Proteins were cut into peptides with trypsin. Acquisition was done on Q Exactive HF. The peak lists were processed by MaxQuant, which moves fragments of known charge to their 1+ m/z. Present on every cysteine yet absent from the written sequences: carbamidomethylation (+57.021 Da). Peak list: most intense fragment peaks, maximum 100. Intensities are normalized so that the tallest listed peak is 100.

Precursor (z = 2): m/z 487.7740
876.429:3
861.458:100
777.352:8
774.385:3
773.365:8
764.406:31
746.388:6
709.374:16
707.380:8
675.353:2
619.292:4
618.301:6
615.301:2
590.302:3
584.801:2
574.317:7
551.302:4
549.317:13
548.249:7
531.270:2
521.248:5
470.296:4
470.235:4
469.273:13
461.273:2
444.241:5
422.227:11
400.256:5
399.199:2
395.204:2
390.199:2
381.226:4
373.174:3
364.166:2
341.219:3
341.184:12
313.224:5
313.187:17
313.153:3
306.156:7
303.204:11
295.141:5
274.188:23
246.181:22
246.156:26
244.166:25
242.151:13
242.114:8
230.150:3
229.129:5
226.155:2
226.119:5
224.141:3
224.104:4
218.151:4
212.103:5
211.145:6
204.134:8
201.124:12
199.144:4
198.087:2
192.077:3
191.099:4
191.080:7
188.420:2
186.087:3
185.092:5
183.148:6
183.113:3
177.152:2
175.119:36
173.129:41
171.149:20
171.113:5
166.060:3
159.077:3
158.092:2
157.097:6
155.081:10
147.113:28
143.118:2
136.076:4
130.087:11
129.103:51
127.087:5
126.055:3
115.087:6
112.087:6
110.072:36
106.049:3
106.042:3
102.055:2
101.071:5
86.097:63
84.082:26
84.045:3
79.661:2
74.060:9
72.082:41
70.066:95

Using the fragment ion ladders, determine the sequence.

Precursor m/z 487.7740, charge 2+, neutral mass 973.533 Da.

Starting from water plus a proton (19.018), the y series reads from the C-terminus:
y1 147.113: +128.095 = K
y2 244.166: +97.053 = P
y3 381.226: +137.060 = H
y5 549.317: +168.091 = a gap consistent with A + P
y7 707.380: +158.063 = a gap consistent with A + S, or G + T
y8 764.406: +57.026 = G
y9 861.458: +97.052 = P
Going from the last y ion to the whole peptide (MH+): 113.08 = L/I

Result: LPG[gap 158.063][gap 168.091]HPK, incomplete where a mass is shown. Read L as L or I.

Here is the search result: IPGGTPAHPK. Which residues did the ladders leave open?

The gap of 158.063 is GT, calculated 158.069.
The gap of 168.091 is PA, calculated 168.090.
Whole peptide: calculated 973.535 Da, measured 973.533.

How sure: very strong
Peaks accounted for:
- P immonium, 70.066
- T immonium, 74.060
- K-NH3 immonium, 84.082
- L/I immonium, 86.097
- H immonium, 110.072
- internal PG-CO, 127.087
- y1-H2O, 129.103
- y1-NH3, 130.087
- y1, 147.113
- internal PG, 155.081
- internal GT, 159.077
- a2, 183.148
- b2, 211.145
- internal PGG, 212.103
- y2-H2O, 226.155
- y2, 244.166
- internal PAH, 306.156
- internal PGGT, 313.153
- y3, 381.226
- y9-H2O++, 422.227
- y5, 549.317
- y7, 707.380
- y8-H2O, 746.388
- y8, 764.406
- y9, 861.458